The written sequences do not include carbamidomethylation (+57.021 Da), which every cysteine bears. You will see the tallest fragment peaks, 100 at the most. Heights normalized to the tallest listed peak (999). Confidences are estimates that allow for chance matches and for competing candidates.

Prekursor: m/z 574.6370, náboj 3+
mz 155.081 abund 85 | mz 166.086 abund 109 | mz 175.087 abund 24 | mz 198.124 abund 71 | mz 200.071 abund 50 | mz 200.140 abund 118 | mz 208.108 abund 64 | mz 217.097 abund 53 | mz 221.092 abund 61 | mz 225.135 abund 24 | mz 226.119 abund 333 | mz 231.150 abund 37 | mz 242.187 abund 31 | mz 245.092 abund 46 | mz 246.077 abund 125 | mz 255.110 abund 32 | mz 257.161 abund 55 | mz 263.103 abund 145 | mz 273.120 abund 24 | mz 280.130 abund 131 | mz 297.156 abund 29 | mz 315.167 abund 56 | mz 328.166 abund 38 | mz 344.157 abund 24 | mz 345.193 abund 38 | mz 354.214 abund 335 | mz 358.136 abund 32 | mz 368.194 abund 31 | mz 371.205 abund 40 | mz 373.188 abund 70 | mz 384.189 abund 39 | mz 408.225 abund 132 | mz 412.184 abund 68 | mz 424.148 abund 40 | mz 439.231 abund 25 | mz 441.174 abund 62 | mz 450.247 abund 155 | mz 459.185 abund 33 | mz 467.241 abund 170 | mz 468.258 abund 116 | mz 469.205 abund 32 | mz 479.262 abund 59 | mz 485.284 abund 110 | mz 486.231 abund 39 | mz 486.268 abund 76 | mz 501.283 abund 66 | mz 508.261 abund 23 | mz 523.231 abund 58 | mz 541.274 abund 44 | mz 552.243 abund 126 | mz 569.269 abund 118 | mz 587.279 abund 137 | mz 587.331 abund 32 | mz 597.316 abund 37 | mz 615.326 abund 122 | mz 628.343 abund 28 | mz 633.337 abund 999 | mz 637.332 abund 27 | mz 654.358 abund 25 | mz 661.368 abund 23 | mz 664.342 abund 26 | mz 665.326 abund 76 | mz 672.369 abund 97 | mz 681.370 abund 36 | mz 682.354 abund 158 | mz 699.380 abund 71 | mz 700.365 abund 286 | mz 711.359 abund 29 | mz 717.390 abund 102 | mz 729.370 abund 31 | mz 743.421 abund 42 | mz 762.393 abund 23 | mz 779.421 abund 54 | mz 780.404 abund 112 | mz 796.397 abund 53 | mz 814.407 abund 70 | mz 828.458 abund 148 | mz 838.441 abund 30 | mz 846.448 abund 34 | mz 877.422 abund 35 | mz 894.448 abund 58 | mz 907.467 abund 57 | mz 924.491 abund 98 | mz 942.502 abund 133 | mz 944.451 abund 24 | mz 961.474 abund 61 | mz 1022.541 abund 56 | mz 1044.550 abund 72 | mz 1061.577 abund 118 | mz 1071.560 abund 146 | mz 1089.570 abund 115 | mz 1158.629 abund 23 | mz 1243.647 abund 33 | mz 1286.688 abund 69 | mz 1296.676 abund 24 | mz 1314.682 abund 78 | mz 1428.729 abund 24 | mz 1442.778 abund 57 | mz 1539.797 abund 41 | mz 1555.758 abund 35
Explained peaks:
- 166.086: y1
- 280.130: y2
- 408.225: y3
- 479.262: y4
- 633.337: y6
- 780.404: y7
- 894.448: y8
- 1022.541: y9
- 315.167: b3
- 486.231: b5
- 587.279: b6
- 700.365: b7
- 828.458: b8
- 942.502: b9
- 1089.570: b10
- 1243.647: b12
- 1314.682: b13
- 1442.778: b14
- 263.103: y2-NH3
- 877.422: y8-NH3
- 226.119: b2-H2O
- 297.156: b3-H2O
- 412.184: b4-NH3
- 469.205: b5-NH3
- 569.269: b6-H2O
- 682.354: b7-H2O
- 924.491: b9-H2O
- 1071.560: b10-H2O
- 1296.676: b13-H2O
- 1539.797: b15-NH3
- 672.369: a7
- 1061.577: a10
- 1286.688: a13
- 155.081: int PG
- 200.140: int AK
- 242.187: int IK
- 255.110: int NGT-H2O
- 257.161: int GAK
- 273.120: int NGT
- 344.157: int ANGT
- 354.214: int PGAK
- 358.136: int DANG
- 371.205: int GAKN
- 373.188: int FPGA
- 468.258: int PGAKN
First choice: KDANGTIKNFPGAKNF
Confidence: firm
PTMs: none
Intensity explained: 64%
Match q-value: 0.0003
Source protein: Glutamate dehydrogenase (gdh-1, Q23621)
Observed mass: 1720.889 Da
Residues the ladder does not order: K1-A3, N4-G5, P11-G12

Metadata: Organism: Caenorhabditis elegans. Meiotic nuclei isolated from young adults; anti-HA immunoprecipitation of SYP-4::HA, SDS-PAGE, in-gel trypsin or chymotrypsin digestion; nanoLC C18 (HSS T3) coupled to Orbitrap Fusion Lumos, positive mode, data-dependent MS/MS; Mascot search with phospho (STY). Sample conditions: strain: syp-4::ha(ie29); gfp::cosa-1(meIs8); genotype: HA-tagged SYP-4, GFP-tagged COSA-1; material: meiotic nuclei from germline; time: young adult (48 hours after L1); medium: peptone-enriched nematode growth medium with E. coli OP50; treatment: bait: anti-HA antibody (SYP-4::HA); extract: anti-HA immunoprecipitation, in-gel digestion. The peptides come from proteins digested with chymotrypsin.